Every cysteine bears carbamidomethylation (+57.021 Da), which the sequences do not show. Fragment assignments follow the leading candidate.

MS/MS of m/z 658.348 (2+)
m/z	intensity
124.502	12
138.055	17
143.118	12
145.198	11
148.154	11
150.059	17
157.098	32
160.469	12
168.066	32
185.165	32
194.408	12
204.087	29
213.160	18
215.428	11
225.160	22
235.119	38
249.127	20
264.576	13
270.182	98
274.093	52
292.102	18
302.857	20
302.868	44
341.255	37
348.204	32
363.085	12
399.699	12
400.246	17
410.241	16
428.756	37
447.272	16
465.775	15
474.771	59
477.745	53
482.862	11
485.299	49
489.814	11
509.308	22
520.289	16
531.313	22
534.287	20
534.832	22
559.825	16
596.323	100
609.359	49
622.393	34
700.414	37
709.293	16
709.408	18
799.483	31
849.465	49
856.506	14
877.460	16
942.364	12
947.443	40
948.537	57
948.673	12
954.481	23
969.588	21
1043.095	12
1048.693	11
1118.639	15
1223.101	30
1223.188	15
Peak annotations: 150.059 -> y1, 249.127 -> y2, 596.323 -> y5, 709.408 -> y6, 947.443 -> y8, 157.098 -> b2, 270.182 -> b3, 954.481 -> b9, 477.745 -> b9(2+), 534.287 -> b10(2+), 849.465 -> y8-98, 948.537 -> y9-98, 474.771 -> y9-98(2+), 531.313 -> y10-98(2+), 1118.639 -> y11-98, 559.825 -> y11-98(2+), 509.308 -> b6-98, 622.393 -> b7-98, 856.506 -> b9-98, 428.756 -> b9-98(2+), 969.588 -> b10-98, 485.299 -> b10-98(2+), 534.832 -> b11-98(2+), 609.359 -> p-98(2+), 185.165 -> int(LV-28), 213.160 -> int(LV), 235.119 -> int(PH), 348.204 -> int(LPH), 447.272 -> int(PHLV)
Candidate: VGLVS[+79.9663]ALPHLVM - 99%
Modified residues: phosphorylation on S5
Molecular formula: C57H99N14O17PS
Calculated monoisotopic mass: 1314.6771 Da
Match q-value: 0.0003
Protein's organism: Homo sapiens
Precursor neutral mass: 1314.681 Da
Peptide ends: one end was not made by the enzyme

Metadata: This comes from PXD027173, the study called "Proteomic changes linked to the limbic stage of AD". The biological material was derived from Homo sapiens. Sample details: material: brain tissue, entorhinal cortex; clinical group: Alzheimer's disease (Braak stage III-IV); extract: Fe(III)-IMAC phosphopeptide enrichment. Peptides were produced with trypsin as the protease. MS instrument: Q Exactive HF | fragmentation: HCD.